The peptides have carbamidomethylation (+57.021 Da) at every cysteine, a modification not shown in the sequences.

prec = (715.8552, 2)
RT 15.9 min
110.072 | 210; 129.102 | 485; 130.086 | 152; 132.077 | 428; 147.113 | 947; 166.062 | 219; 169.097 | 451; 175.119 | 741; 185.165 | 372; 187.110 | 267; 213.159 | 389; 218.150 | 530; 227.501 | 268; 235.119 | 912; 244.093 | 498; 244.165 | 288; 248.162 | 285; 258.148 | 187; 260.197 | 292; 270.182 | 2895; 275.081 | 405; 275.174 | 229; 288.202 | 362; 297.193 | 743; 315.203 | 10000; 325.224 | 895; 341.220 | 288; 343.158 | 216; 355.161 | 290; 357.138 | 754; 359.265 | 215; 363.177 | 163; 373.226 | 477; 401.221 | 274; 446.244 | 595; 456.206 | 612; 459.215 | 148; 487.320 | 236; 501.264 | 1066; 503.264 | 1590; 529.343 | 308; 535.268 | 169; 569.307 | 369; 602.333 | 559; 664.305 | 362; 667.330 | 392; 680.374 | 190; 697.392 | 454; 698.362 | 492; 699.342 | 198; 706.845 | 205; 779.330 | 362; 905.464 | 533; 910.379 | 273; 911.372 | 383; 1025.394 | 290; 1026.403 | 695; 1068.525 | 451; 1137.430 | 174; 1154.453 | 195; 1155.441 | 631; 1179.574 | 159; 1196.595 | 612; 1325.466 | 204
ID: PHQYPALTPEQK and a sodium ion in place of a proton (+21.982 Da), position not fixed by the fragments (very likely)
Source protein: Fructose-bisphosphate aldolase (ALDOA, A0ABI0NJ70) | Organism: Bos taurus | Observed mass: 1429.696 Da
Peak annotations:
m/z 110.07: imm. H
m/z 129.10: y1-H2O
m/z 130.09: y1-NH3
m/z 147.11: y1
m/z 235.12: b2
m/z 258.15: y2-NH3
m/z 275.17: y2
m/z 363.18: b3
m/z 503.26: b9++
m/z 667.33: y11++
m/z 706.85: p-H2O++
m/z 905.46: y8
m/z 1068.53: y9
m/z 1179.57: y10-NH3
m/z 1196.60: y10

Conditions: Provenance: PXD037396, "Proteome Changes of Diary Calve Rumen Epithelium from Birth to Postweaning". The sample originates from Bos taurus. Conditions of this sample: strain: Holstein; material: rumen epithelium. The digesting enzyme was trypsin. How were the spectra acquired? On Q Exactive HF, using HCD.